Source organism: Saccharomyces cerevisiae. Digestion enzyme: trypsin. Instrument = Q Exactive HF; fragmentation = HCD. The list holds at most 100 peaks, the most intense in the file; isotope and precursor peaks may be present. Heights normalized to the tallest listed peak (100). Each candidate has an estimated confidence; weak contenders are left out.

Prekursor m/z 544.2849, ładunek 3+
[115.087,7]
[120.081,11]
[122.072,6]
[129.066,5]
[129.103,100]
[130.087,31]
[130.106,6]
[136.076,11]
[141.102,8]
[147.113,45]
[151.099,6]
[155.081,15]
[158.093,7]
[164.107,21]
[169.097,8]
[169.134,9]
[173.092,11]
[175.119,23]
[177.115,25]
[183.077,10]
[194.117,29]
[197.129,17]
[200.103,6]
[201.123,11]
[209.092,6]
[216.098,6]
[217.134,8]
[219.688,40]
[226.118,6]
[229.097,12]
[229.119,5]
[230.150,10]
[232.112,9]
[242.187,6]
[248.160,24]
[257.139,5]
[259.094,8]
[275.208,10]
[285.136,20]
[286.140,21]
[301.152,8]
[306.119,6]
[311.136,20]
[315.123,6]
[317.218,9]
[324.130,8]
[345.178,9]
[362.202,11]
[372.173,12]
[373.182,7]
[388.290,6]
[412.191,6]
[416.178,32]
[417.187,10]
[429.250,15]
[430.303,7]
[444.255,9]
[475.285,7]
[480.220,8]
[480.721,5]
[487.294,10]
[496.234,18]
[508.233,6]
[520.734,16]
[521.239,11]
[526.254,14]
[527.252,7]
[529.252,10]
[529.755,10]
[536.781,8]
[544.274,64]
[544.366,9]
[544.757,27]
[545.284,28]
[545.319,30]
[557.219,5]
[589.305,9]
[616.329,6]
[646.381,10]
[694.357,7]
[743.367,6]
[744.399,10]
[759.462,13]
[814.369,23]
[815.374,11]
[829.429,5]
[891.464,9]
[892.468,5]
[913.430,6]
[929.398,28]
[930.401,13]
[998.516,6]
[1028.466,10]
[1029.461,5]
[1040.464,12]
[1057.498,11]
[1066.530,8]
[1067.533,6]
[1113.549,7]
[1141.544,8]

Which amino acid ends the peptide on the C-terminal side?
It is lysine (K).

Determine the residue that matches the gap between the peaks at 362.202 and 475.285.
A difference of 113.083 is observed; it matches leucine or isoleucine (L/I), residue mass 113.084.

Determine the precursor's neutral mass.
It is 1629.833 Da, since (m/z − 1.00728) × 3 gives that value.

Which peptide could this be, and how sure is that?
{"KDTRPQTDDVLNTK": "99%"}

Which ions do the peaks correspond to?
129.103 → y1-H2O
130.087 → y1-NH3
130.106 → y1-H2O isotope
147.113 → y1
173.092 → b3 2+
226.118 → b2-H2O
230.150 → y2-H2O
248.160 → y2
345.178 → b3
362.202 → y3
475.285 → y4
520.734 → b9-NH3 2+
521.239 → b9-NH3 2+ isotope
529.252 → b9 2+
529.755 → b9 2+ isotope
694.357 → y12 2+
743.367 → y13-NH3 2+
1040.464 → b9-NH3
1057.498 → b9
1113.549 → y10-NH3

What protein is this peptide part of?
ATP-dependent RNA helicase DHH1 (DHH1, P39517), residues 31 to 44.